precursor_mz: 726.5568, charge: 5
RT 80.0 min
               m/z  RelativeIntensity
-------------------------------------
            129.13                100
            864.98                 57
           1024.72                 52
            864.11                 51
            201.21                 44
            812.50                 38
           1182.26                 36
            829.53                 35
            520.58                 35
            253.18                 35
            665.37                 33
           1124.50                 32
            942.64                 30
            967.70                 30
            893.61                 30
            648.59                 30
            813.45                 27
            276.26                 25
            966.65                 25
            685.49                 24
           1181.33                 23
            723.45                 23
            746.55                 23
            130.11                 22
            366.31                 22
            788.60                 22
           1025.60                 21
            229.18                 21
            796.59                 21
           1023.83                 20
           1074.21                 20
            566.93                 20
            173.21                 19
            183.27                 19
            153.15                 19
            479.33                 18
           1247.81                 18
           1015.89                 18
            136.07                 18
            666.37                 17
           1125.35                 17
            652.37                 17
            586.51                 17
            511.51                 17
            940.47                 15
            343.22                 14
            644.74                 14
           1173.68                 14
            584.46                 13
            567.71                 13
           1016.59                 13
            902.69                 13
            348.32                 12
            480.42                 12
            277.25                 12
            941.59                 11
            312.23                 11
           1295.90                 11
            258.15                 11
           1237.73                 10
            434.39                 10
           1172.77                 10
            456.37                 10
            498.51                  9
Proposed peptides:
1. HDIIGEFKVPMNTVDFGHVTEEWRDLQSAEK at M+1 (prob. 55%)
2. HDIIGEFKVPMNTVDFGHVTEEWRDLQ[Deamidated]SAEK (prob. 25%)
The 1 Da shift has two readings: isotope or deamidation.
Neutral mass: 3627.748 Da (M+1 peak)
Peak assignments (best match):
276.26	y2
434.39	y4
566.93	y9^2+
746.55	y12^2+
966.65	y16^2+
644.74	y16^3+
1124.50	y19^2+
1181.33	y20^2+
864.11	y22^3+
253.18	b2
366.31	b3
479.33	b4
665.37	b6
812.50	b7
940.47	b8
520.58	b9^2+
129.13	y1-H2O
1237.73	y21-H2O^2+
348.32	b3-H2O
666.37	b6 isotope
941.59	b8 isotope

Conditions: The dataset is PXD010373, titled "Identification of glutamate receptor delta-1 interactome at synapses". The sample originates from Mus musculus. The sample: strain: Swiss; material: brain synaptic membrane fraction; time: postnatal day 15; extract: immunoprecipitation, on-bead tryptic digest. Cleavage enzyme: trypsin. Spectra were recorded on Orbitrap Fusion Lumos using HCD fragmentation. Fragment masses are of low resolution, good to about 0.5 m/z.